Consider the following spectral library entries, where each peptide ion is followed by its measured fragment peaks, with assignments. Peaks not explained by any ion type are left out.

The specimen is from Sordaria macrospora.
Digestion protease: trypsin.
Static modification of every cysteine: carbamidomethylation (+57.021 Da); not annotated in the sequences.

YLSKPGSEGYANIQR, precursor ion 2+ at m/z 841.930
(1406.694, 0.06) [y13]
(1319.657, 0.02) [y12]
(1191.575, 1.00) [y11]
(1174.559, 0.03) [y11-NH3]
(1173.571, 0.02) [y11-H2O]
(1094.523, 0.06) [y10]
(1037.493, 0.03) [y9]
(950.464, 0.02) [y8]
(821.427, 0.06) [y7]
(760.395, 0.01) [y14^2]
(703.856, 0.04) [y13^2]
(660.339, 0.06) [y12^2]
(601.338, 0.01) [y5]
(596.290, 0.07) [y11^2]
(492.281, 0.01) [b4]
(474.267, 0.01) [b4-H2O]
(364.186, 0.04) [b3]
(329.217, 0.01) [LSK internal]
(277.154, 0.06) [b2]
(249.159, 0.08) [a2]
(216.134, 0.28) [SK internal]
(198.124, 0.04) [SK-H2O internal]
(175.119, 0.02) [y1]
(136.075, 0.03) [Imm-Y]
Confidence: near certain

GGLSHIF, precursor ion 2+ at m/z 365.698
(616.346, 0.02) [y5]
(565.307, 0.01) [b6]
(503.261, 0.29) [y4]
(452.224, 0.03) [b5]
(451.265, 0.03) [LSHI internal]
(434.215, 0.02) [b5-H2O]
(424.233, 0.01) [a5]
(416.227, 0.05) [y3]
(338.182, 0.43) [LSH internal]
(328.180, 0.01) [y6-H2O^2]
(320.172, 0.07) [LSH-H2O internal]
(308.676, 0.04) [y5^2]
(279.171, 0.03) [y2]
(251.150, 0.06) [HI internal]
(228.135, 0.02) [b3]
(225.098, 0.45) [SH internal]
(223.156, 0.02) [HI-CO internal]
(207.088, 0.01) [SH-H2O internal]
(200.141, 0.01) [a3]
(197.105, 0.01) [SH-CO internal]
(171.113, 0.04) [GL internal]
(166.086, 0.11) [y1]
(143.118, 0.24) [GL-CO internal]
(120.081, 0.09) [Imm-F]
(115.050, 0.16) [b2]
(110.072, 0.06) [Imm-H]
(87.056, 0.17) [a2]
(86.097, 1.00) [Imm-L/I]
Confidence: very likely

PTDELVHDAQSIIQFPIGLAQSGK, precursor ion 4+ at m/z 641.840
(1306.627, 0.13) [b12]
(1288.618, 0.21) [b12-H2O]
(1278.630, 0.11) [a12]
(1193.539, 0.52) [b11]
(1175.528, 0.84) [b11-H2O]
(1145.612, 0.01) [y11]
(1128.600, 0.02) [y11-NH3]
(1106.507, 0.26) [b10]
(1017.574, 0.14) [y10]
(978.439, 0.05) [b9]
(907.412, 0.04) [b8]
(870.504, 1.00) [y9]
(853.479, 0.01) [y9-NH3]
(852.494, 0.02) [y9-H2O]
(792.386, 0.04) [b7]
(773.451, 0.24) [y8]
(765.378, 0.02) [b14-H2O^2]
(710.356, 0.02) [b13^2]
(660.368, 0.57) [y7]
(655.328, 0.05) [b6]
(603.344, 0.06) [y6]
(580.345, 0.02) [PIGLAQ internal]
(556.260, 0.04) [b5]
(490.263, 0.12) [y5]
(489.729, 0.01) [b9^2]
(443.176, 0.04) [b4]
(419.226, 0.06) [y4]
(402.198, 0.03) [y4-NH3]
(401.217, 0.01) [y4-H2O]
(381.250, 0.03) [PIGL internal]
(314.135, 0.02) [b3]
(291.165, 0.06) [y3]
(268.166, 0.03) [PIG internal]
(245.129, 0.01) [FP internal]
(242.150, 0.09) [IQ internal]
(216.098, 0.01) [QS internal]
(211.144, 0.05) [PI internal]
(204.134, 0.02) [y2]
(200.104, 0.01) [AQ internal]
(199.108, 0.03) [b2]
(198.086, 0.01) [QS-H2O internal]
(183.149, 0.18) [PI-CO internal]
Confidence: near certain

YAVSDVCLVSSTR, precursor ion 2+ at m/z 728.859
(1123.545, 0.35) [y10]
(1106.524, 0.05) [y10-NH3]
(1036.523, 0.13) [y9]
(921.484, 0.39) [y8]
(822.419, 0.59) [y7]
(662.388, 0.22) [y6]
(549.300, 0.19) [y5]
(450.233, 0.32) [y4]
(334.176, 0.05) [b3]
(302.136, 0.12) [VSD internal]
(258.148, 0.06) [AVS internal]
(235.108, 1.00) [b2]
(207.113, 0.66) [a2]
(175.119, 0.25) [y1]
(136.076, 0.62) [Imm-Y]
Confidence: near certain